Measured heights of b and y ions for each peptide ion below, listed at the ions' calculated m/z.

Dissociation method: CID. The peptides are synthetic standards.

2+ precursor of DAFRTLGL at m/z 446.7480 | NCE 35
132.102 40 y1
187.071 226 b2
189.123 430 y2
280.182 1 y5(2+)
296.148 2 b5(2+)
302.207 50 y3
334.140 101 b3
352.690 29 b6(2+)
353.716 171 y6(2+)
381.201 91 b7(2+)
389.235 35 y7(2+)
403.255 89 y4
490.241 123 b4
559.356 349 y5
591.289 79 b5
704.373 999 b6
706.425 908 y6
761.394 292 b7
777.462 2 y7

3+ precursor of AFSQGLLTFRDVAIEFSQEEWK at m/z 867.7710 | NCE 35
296.142 57 y4(2+)
306.145 9 b3
333.192 77 y2
360.172 21 y5(2+)
403.688 48 y6(2+)
434.203 24 b4
462.235 160 y3
477.222 132 y7(2+)
491.225 93 b5
561.309 84 b10(2+)
591.277 235 y4
598.285 116 y9(2+)
604.309 63 b6
618.822 173 b11(2+)
633.804 132 y10(2+)
668.356 331 b12(2+)
683.338 165 y11(2+)
717.393 145 b7
719.336 357 y5
760.417 525 b14(2+)
806.368 591 y6
818.441 364 b8
824.938 999 b15(2+)
892.436 222 y14(2+)
898.473 243 b16(2+)
941.989 449 b17(2+)
942.960 468 y15(2+)
953.436 719 y7
965.509 160 b9
999.502 351 y16(2+)
1006.018 312 b18(2+)
1056.044 227 y17(2+)
1070.539 269 b19(2+)
1082.479 687 y8
1084.555 208 y18(2+)
1121.610 291 b10
1135.060 312 b20(2+)
1148.584 208 y19(2+)
1192.100 591 y20(2+)
1195.563 268 y9
1228.100 273 b21(2+)
1236.637 188 b11
1265.634 87 y21(2+)
1266.600 268 y10
1335.706 149 b12
1365.668 45 y11
1406.743 104 b13
1480.695 17 y12
1519.827 87 b14
1636.797 12 y13
1648.869 48 b15
1783.865 9 y14
1795.938 11 b16

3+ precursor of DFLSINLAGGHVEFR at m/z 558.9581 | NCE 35
161.597 1 y2(2+)
175.119 16 y1
226.119 1 y3(2+)
263.103 155 b2
322.187 11 y2
344.182 3 y5(2+)
372.693 5 y6(2+)
376.187 86 b3
401.204 64 y7(2+)
436.722 22 y8(2+)
451.230 3 y3
463.219 40 b4
493.264 18 y9(2+)
550.286 179 y10(2+)
550.298 179 y4
576.303 6 b5
606.828 181 y11(2+)
612.822 6 b12(2+)
650.344 851 y12(2+)
677.344 3 b13(2+)
687.357 3 y5
690.346 4 b6
706.886 999 y13(2+)
744.379 5 y6
750.878 5 b14(2+)
801.400 3 y7
803.430 6 b7
872.437 4 y8
874.467 12 b8
931.488 2 b9
985.521 1 y9
1099.564 1 y10
1125.569 1 b11
1299.680 1 y12

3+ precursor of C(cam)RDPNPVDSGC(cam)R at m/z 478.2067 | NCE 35
159.073 3 b2(2+)
168.078 4 y2(2+)
175.119 81 y1
240.105 17 y4(2+)
265.113 3 b4(2+)
297.619 9 y5(2+)
317.139 15 b2
322.134 126 b5(2+)
335.150 11 y2
347.153 20 y6(2+)
370.661 370 b6(2+)
392.171 317 y3
395.679 696 y7(2+)
420.195 962 b7(2+)
432.166 294 b3
501.227 387 y9(2+)
521.225 132 b9(2+)
529.219 18 b4
594.230 999 y5
629.751 53 b11(2+)
643.262 461 b5
693.298 38 y6
740.314 3 b6
790.351 180 y7
839.383 8 b7
904.394 6 y8

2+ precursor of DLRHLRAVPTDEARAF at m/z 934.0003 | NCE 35
385.219 10 b3
393.224 12 y3
464.262 124 y4
481.288 3 b8(2+)
503.254 1 y9(2+)
522.278 6 b4
538.772 3 y10(2+)
580.338 17 b10(2+)
593.304 542 y5
616.823 1 y11(2+)
635.362 6 b5
637.852 51 b11(2+)
673.365 13 y12(2+)
702.373 11 b12(2+)
708.331 15 y6
737.892 24 b13(2+)
741.894 40 y13(2+)
791.464 30 b6
809.379 9 y7
815.942 74 b14(2+)
819.945 29 y14(2+)
851.461 137 b15(2+)
862.501 6 b7
876.487 999 y15(2+)
906.432 72 y8
961.569 19 b8
1005.500 11 y9
1058.622 13 b9
1076.537 58 y10
1159.669 52 b10
1232.638 20 y11
1274.696 310 b11
1345.722 11 y12
1403.739 23 b12
1474.776 3 b13
1482.781 17 y13

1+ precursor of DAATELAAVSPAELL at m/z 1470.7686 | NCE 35
445.266 1 y4
488.199 4 b5
542.318 65 y5
601.283 20 b6
629.350 203 y6
672.320 76 b7
728.419 68 y7
743.357 329 b8
799.456 109 y8
842.425 999 b9
870.493 62 y9
929.457 730 b10
983.577 39 y10
1026.510 13 b11
1097.547 56 b12
1112.620 19 y11
1213.667 33 y12
1226.590 304 b13
1284.705 23 y13
1339.674 939 b14
1355.742 5 y14

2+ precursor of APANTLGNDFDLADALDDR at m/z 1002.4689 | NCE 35
290.146 83 y2
354.177 35 b4
405.173 103 y3
455.225 42 b5
502.238 2 y9(2+)
518.257 100 y4
568.309 70 b6
589.294 559 y5
625.330 20 b7
633.286 3 y11(2+)
690.307 2 y12(2+)
704.321 370 y6
739.373 44 b8
775.358 417 y7
775.360 417 y14(2+)
825.884 10 y15(2+)
854.400 207 b9
882.905 37 y16(2+)
888.442 527 y8
1003.469 5 y9
1116.496 246 b11
1150.537 442 y10
1229.580 81 b12
1265.564 268 y11
1300.617 65 b13
1379.607 234 y12
1415.644 307 b14
1436.629 999 y13
1486.681 36 b15
1549.713 292 y14
1599.765 54 b16
1650.761 117 y15
1714.792 152 b17
1764.803 36 y16
1829.819 67 b18
1835.841 46 y17

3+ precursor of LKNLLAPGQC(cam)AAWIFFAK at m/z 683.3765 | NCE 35
218.150 5 y2
235.160 1 b4(2+)
242.186 5 b2
313.189 6 y5(2+)
327.221 1 b6(2+)
356.229 6 b3
365.218 25 y3
375.747 1 b7(2+)
404.258 2 b8(2+)
406.229 13 y6(2+)
441.747 6 y7(2+)
468.287 18 b9(2+)
469.313 48 b4
477.266 8 y8(2+)
512.287 78 y4
548.303 40 b10(2+)
557.281 50 y9(2+)
582.397 243 b5
583.821 98 b11(2+)
619.340 39 b12(2+)
621.310 16 y10(2+)
625.371 91 y5
649.821 4 y11(2+)
653.434 432 b6
698.348 999 y12(2+)
712.379 23 b13(2+)
733.866 742 y13(2+)
750.487 7 b7
768.921 14 b14(2+)
790.408 48 y14(2+)
807.509 13 b8
811.450 151 y6
842.456 22 b15(2+)
882.487 140 y7
903.972 24 y16(2+)
915.990 14 b16(2+)
935.567 27 b9
953.524 81 y8
968.019 13 y17(2+)
1095.598 4 b10
1113.555 53 y9
1166.635 7 b11
1237.672 7 b12
1241.614 3 y10
1298.635 6 y11
1395.688 6 y12
1466.725 2 y13

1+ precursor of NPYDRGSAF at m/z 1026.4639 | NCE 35
375.166 32 b3
381.177 10 y4
490.193 50 b4
537.278 999 y5
646.294 205 b5
652.305 131 y6
703.316 25 b6
790.348 39 b7
815.368 223 y7
861.385 215 b8
912.421 172 y8